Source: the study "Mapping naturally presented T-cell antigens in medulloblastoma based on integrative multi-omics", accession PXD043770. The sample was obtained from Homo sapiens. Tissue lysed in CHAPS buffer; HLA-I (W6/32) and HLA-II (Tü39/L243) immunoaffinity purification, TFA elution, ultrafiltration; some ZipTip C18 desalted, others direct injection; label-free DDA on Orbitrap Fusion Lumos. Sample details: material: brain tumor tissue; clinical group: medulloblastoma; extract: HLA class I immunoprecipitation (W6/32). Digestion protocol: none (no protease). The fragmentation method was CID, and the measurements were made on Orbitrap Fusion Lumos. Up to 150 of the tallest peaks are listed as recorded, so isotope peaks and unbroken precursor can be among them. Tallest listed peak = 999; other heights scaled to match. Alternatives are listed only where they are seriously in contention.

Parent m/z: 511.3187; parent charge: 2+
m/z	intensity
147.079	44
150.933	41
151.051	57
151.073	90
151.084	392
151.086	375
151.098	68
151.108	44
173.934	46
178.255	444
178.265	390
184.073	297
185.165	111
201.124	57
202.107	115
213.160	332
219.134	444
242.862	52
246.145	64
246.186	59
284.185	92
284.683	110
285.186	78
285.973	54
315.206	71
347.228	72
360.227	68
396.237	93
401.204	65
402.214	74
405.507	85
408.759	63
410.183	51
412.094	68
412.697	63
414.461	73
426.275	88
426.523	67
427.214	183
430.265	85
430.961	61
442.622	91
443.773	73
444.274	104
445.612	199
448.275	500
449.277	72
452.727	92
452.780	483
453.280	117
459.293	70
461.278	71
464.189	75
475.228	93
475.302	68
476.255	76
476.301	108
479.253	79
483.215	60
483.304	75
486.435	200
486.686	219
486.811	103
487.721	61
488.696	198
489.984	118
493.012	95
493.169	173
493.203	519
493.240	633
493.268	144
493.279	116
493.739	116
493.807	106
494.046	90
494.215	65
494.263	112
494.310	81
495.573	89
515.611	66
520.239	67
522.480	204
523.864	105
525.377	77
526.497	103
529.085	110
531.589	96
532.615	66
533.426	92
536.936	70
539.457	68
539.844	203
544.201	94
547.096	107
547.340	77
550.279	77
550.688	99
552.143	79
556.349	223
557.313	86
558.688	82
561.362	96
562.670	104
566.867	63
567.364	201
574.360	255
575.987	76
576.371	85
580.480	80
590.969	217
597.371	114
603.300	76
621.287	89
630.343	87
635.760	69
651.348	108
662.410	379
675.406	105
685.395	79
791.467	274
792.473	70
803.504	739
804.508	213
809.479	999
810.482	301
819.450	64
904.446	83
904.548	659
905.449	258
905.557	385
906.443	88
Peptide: VLFTITKTV, secure, 99%
Modified residues: none; Theoretical neutral mass: 1020.6219 Da; Intensity explained: 38%; Bond coverage: 7 of 8; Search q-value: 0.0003; Order not shown by the fragments: V1-L2
Peak annotations: a2 (185.17), y2-H2O (201.12), b2 (213.16), y2 (219.13), y3 (347.23), b3 (360.23), y7-H2O++ (396.24), y4-H2O (430.27), b8-H2O++ (443.77), b8-NH3++ (444.27), y4 (448.28), y4 13C (449.28), b8++ (452.78), b8++ 13C (453.28), b4 (461.28), b5-H2O (556.35), y5 (561.36), b5 (574.36), y6 (662.41), b6 (675.41), y7-H2O (791.47), y7-H2O 13C (792.47), b7 (803.50), b7 13C (804.51), y7 (809.48), y7 13C (810.48), b8 (904.55), b8 13C (905.56)